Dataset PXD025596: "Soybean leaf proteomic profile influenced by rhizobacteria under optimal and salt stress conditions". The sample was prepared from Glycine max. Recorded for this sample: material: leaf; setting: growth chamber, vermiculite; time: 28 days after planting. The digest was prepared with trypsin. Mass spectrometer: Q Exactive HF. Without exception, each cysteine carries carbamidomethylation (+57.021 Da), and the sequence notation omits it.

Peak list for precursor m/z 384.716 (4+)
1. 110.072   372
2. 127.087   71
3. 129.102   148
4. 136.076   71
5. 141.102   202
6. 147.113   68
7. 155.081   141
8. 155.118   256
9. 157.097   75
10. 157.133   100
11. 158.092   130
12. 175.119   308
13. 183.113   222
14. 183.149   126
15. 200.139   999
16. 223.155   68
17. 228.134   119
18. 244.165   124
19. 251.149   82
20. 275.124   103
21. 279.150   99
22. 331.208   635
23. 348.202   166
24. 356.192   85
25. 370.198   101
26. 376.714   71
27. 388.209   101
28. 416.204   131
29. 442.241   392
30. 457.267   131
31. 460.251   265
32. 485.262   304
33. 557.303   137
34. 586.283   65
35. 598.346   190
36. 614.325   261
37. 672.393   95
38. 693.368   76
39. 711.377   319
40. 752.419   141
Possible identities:
  NIPIHHIPGPEGVR (99%)
Calculated mass: 1534.8368 Da
Intensity explained: 73%
Cleavages seen: 7 of 13
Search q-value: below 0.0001
Measured neutral mass: 1534.835 Da
Order not fixed by the main ion series: N1-I2, P3-I7, G12-V13
Ions assigned: [(175.12, "y1 +R"), (331.21, "y3 +GV"), (460.25, "y4 +E"), (557.30, "y5 +P"), (614.33, "y6 +G"), (711.38, "y7 +P"), (356.19, "y7(2+)"), (228.13, "b2 +NI"), (158.09, "y1-NH3"), (442.24, "y4-H2O"), (693.37, "y7-H2O"), (200.14, "a2"), (127.09, "internal PG-CO"), (129.10, "internal GV-CO"), (155.08, "internal PG"), (157.10, "internal GV"), (223.16, "internal IH-CO"), (251.15, "internal IH"), (275.12, "internal HH"), (348.20, "internal PIH"), (388.21, "internal IHH"), (485.26, "internal PIHH"), (598.35, "internal PIHHI"), (110.07, "imm(H)")]